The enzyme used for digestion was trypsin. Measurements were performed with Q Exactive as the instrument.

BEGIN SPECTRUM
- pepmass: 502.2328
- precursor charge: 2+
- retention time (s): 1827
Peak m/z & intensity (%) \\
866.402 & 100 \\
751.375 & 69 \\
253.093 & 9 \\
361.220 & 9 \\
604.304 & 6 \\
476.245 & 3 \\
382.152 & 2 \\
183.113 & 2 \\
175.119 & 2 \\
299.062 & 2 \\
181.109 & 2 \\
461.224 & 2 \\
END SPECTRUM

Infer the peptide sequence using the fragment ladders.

Taking the precursor at m/z 502.2328 with its charge of 2+, we get a neutral mass of 1002.451 Da.

y-ion ladder, read starting at the C-terminus, from H2O plus a proton (19.018):
y1 175.119: +156.101 = R
y3 361.220: +186.101 = maybe S + V; order not shown
y4 476.245: +115.025 = D
y5 604.304: +128.059 = Q
y6 751.375: +147.071 = F
y7 866.402: +115.027 = D
The last y ion falls 137.06 short of MH+, which corresponds to H

Together the steps give HDFQD(186.101 Da)R, with each open stretch written as its mass.

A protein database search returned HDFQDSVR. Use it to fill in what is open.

186.101 = SV (calculated 186.100)
Peptide mass: 1002.452 Da (calculated).

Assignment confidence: firm
Assignments: 175.119 is y1 | 253.093 is b2 | 361.220 is y3 | 382.152 is b3-H2O | 476.245 is y4 | 604.304 is y5 | 751.375 is y6 | 866.402 is y7